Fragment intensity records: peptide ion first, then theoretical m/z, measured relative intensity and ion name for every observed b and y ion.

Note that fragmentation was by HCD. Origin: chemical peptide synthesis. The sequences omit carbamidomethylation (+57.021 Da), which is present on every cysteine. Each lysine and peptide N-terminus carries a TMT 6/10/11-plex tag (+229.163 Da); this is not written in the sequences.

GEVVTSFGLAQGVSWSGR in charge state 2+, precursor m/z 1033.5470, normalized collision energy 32
175.119	18	y(1)
287.192	10	b(1)
319.172	10	y(3)
416.234	75	b(2)
515.303	87	b(3)
592.284	23	y(5)
614.371	100	b(4)
715.419	46	b(5)
748.374	37	y(7)
802.451	36	b(6)
876.432	18	y(8)
947.469	21	y(9)
949.519	16	b(7)
1006.541	25	b(8)
1117.575	40	y(11)
1119.625	33	b(9)
1190.662	22	b(10)
1264.643	17	y(12)
1351.675	35	y(13)
1452.723	43	y(14)
1551.791	18	y(15)

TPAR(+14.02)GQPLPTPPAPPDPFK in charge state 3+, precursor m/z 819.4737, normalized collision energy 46
310.702	15	y(3)(2+)
331.218	28	b(1)
335.216	3	b(4)(2+)
363.727	4	b(5)(2+)
368.216	4	y(4)(2+)
376.276	49	y(1)
416.742	2	y(5)(2+)
427.756	11	b(6)(2+)
465.268	13	y(6)(2+)
476.282	12	b(7)(2+)
499.308	9	b(3)
523.344	22	y(2)
532.824	17	b(8)(2+)
581.351	3	b(9)(2+)
620.397	100	y(3)
631.875	5	b(10)(2+)
669.424	2	b(4)
726.446	3	b(5)
735.424	8	y(4)
832.477	9	y(5)
854.505	4	b(6)
929.529	9	y(6)
1064.641	4	b(8)
1262.742	1	b(10)
1456.847	2	b(12)

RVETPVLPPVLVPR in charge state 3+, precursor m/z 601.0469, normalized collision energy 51
175.119	61	y(1)
193.639	53	b(1)(2+)
243.174	6	b(2)(2+)
272.172	98	y(2)
307.695	64	b(3)(2+)
340.726	6	y(6)(2+)
358.219	18	b(4)(2+)
371.240	29	y(3)
386.271	44	b(1)
389.253	3	y(7)(2+)
406.745	35	b(5)(2+)
456.279	21	b(6)(2+)
484.324	83	y(4)
512.821	14	b(7)(2+)
561.348	3	b(8)(2+)
583.393	52	y(5)
614.382	44	b(3)
680.445	100	y(6)
715.430	17	b(4)
777.498	55	y(7)
812.483	11	b(5)
890.582	5	y(8)
911.551	18	b(6)
1024.635	5	b(7)
1086.703	2	y(10)